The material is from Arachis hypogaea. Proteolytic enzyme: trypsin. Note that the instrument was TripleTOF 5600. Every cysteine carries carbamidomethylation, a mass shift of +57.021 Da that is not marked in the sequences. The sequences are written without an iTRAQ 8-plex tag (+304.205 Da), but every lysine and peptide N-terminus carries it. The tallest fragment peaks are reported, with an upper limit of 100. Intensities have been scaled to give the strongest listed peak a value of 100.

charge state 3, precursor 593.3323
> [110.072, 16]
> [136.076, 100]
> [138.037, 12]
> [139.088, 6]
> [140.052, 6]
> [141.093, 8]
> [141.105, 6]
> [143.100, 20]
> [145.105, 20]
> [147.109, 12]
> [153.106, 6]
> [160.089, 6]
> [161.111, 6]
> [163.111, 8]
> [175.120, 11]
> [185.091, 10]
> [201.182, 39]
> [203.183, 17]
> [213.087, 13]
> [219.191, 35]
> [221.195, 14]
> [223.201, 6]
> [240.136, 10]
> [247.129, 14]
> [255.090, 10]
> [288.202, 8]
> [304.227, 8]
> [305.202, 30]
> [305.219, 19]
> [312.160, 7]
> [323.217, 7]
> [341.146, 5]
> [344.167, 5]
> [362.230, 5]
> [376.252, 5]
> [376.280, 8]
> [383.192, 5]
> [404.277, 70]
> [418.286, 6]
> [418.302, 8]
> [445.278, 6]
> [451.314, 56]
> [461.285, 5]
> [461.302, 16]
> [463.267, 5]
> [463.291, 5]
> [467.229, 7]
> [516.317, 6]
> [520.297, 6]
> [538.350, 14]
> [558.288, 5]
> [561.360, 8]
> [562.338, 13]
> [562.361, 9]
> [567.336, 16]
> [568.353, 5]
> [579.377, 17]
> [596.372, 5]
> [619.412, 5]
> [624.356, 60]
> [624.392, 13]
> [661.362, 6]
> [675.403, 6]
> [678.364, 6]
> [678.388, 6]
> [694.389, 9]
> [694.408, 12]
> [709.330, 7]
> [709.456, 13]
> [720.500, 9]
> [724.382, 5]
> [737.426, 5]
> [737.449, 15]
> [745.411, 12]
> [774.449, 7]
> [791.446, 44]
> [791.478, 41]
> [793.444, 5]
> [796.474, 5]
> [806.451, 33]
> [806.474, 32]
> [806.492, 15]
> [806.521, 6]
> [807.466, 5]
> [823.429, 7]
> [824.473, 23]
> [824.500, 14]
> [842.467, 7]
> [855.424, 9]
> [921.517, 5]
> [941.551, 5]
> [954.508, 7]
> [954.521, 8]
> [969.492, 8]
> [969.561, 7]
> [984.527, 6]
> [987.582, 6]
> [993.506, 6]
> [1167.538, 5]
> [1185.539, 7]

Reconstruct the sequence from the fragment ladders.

In neutral form, the 3+ precursor at m/z 593.3323 has a mass of 1776.975 Da.

From a start of water plus a proton (19.018), the y ions read from the C-terminal end:
y1 451.314: +432.296 = K(+304.21)
y2 579.377: +128.063 = Q
y3 694.408: +115.031 = D
y4 791.446: +97.038 = P
y5 954.521: +163.075 = Y
MH+ exceeds the last y ion by 823.46, corresponding to a gap, not read here

For the b series, read from the N-terminus and start from a proton (1.007):
b1 404.277: +403.270 = V with the terminal +304.21
b2 567.336: +163.059 = Y
b3 624.356: +57.020 = G
b4 737.449: +113.093 = L/I
b5 824.473: +87.024 = S

Peptide match VYGISYPDQK; calc. mass 1776.987 Da. Telling L from I takes more than these masses.

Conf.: very high
Assignments:
imm. Y	136.076
a1	376.280
b1	404.277
y1	451.314
y2-H2O	561.360
y2-NH3	562.361
b2	567.336
y2	579.377
a3	596.372
b3	624.356
y3	694.408
b4	737.449
y4	791.446
a5	796.474
b5-H2O	806.474
b5	824.473
y5	954.521